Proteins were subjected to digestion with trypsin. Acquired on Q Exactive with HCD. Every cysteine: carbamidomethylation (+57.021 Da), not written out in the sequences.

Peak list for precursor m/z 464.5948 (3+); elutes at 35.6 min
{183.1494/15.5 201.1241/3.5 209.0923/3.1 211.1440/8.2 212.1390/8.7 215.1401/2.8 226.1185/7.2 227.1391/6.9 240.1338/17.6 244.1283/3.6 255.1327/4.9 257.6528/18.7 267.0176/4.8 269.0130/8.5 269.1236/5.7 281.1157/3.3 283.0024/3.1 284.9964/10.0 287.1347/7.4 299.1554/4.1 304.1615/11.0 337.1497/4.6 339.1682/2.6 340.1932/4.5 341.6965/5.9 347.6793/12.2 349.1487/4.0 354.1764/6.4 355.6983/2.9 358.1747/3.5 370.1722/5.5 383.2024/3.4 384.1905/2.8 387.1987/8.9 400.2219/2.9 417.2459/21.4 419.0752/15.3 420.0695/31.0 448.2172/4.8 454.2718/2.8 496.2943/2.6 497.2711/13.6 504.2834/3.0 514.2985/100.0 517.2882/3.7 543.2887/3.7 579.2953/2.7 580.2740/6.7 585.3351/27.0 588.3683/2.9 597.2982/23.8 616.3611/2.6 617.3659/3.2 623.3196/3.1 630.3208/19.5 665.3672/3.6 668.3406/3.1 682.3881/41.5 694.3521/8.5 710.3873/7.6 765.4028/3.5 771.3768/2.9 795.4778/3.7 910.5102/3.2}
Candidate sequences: {"[Delta:H(2)C(2)]-VNNKDLPAPIER": 0.85, "none of these": 0.15}
Modified residues: an acetaldehyde adduct on the N-terminus
Error: +4.1 ppm
Fragment matches: 514.2985 y(4), 682.3881 y(6), 585.3351 y(5), 597.2982 b(5), 417.2459 y(3), 257.6528 y(4)^2, 240.1338 b(2), 183.1494 int(LP-28), 497.2711 y(4)-17, 304.1615 y(2), 212.1390 a(2), 211.1440 int(LP), 710.3873 b(6), 287.1347 y(2)-17, 580.2740 b(5)-17, 354.1764 b(3), 341.6965 y(6)^2, 337.1497 b(3)-17, 299.1554 b(5)^2, 795.4778 y(7), 244.1283 int(KD), 665.3672 y(6)-17, 358.1747 int(NKD), 910.5102 y(8), 400.2219 y(3)-17, 355.6983 b(6)^2, 579.2953 b(5)-18, 496.2943 y(4)-18